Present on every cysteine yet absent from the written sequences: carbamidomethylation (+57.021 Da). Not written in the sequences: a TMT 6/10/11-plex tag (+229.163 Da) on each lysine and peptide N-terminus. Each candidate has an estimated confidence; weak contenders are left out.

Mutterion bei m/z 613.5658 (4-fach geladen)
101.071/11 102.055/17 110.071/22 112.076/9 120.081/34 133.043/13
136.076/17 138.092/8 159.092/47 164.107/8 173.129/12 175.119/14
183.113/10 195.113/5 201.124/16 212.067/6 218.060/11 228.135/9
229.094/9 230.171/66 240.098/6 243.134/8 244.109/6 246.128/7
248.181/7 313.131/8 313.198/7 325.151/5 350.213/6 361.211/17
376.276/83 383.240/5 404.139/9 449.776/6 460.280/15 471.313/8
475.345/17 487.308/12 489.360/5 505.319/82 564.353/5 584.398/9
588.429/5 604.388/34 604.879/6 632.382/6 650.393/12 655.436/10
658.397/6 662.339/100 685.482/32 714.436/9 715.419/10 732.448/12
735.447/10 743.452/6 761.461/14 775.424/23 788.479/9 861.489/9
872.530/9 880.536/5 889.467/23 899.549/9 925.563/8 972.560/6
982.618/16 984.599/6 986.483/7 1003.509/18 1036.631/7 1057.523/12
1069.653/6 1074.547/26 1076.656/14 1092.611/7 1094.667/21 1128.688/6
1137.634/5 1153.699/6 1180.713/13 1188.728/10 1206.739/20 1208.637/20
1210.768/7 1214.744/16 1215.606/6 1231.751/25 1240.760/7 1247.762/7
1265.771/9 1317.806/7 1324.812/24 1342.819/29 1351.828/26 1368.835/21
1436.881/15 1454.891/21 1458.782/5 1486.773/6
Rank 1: MVSDINNAWGCLEQVEK
Reliability: 99%
Not ruled out: nothing close
Modified residues: only the fixed ones
Calculated mass: 2450.2340 Da
Share of listed intensity explained: 44%
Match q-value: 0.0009
Protein match: Alpha-actinin-1 (ACTN1, P12814)
Location: 360-376
Taxon: Homo sapiens
Precursor neutral mass: 2450.234 Da
Ions assigned: Imm-Q = 101.071, Imm-E = 102.055, Imm-C(cam) = 133.043, Imm-W = 159.092, intact tag = 230.171, b1+ = 361.211, y1+ = 376.276, internal WGC = 404.139, b2+ = 460.280, y2-H2O+ = 487.308, y2+ = 505.319, y3+ = 604.388, b4+ = 662.339, y4-H2O+ = 714.436, y4-NH3+ = 715.419, y4+ = 732.448, b5+ = 775.424, y5+ = 861.489, b6+ = 889.467, b7-NH3+ = 986.483, b7+ = 1003.509, b8-NH3+ = 1057.523, b8+ = 1074.547

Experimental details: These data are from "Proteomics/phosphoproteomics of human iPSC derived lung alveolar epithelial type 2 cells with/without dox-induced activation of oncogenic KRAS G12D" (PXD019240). The origin of the sample is Homo sapiens. The sample: strain: iPSC line with NKX2-1 GFP and SFTPC tdTomato reporters; material: iPSC-derived alveolar epithelial type 2 cells; genotype: doxycycline-inducible KRAS G12D in AAVS1; extract: whole proteome; tmt mix: doxycycline vs vehicle. Cleaved with trypsin. The mass spectrometer used for acquisition was Q Exactive HF-X. Processing: isotope clusters collapsed and converted to charge 1; other peaks left as measured.